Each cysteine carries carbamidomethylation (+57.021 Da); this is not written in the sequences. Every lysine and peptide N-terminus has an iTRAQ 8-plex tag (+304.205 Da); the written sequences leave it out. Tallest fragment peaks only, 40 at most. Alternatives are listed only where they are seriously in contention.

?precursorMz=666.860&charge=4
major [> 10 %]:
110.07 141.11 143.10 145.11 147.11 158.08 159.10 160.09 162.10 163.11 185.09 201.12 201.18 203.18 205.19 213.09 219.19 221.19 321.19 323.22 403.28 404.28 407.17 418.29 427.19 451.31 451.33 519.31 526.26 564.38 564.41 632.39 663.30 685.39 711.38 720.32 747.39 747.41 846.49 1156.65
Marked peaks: 451.31 [y1 +K], 564.41 [y2 +L], 1156.65 [y7], 404.28 [b1 +V], 519.31 [b2 +D], 632.39 [b3 +I], 747.41 [b4 +D], 846.49 [b5 +V], 407.17 [int. HGPD], 526.26 [int. PDVDV], 110.07 [imm H]
Rank 1: VDIDVPDVDVHGPDWHLK (fairly high, 90%)
Mods: only the fixed ones
Elemental formula: C107[13C]14H186N30[15N]2O35
Monoisotopic mass: 2663.4169 Da
Bonds covered: 8 of 17
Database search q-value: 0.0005
From protein: AHNAK nucleoprotein (Ahnak, E9Q616)
Observed mass: 2663.411 Da

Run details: Source organism: Mus musculus. Recorded for this sample: material: cultured fibroblast cells; time: 24 h treatment; medium: DMEM with 10% fetal bovine serum; mixed in run: normal NIH-3T3 and Ras-transformed NIH-3T3 cells treated with vehicle (DMSO), geldanamycin, PU-H71 or pochoxime A. Proteins were subjected to digestion with trypsin. The instrument used was TripleTOF 5600.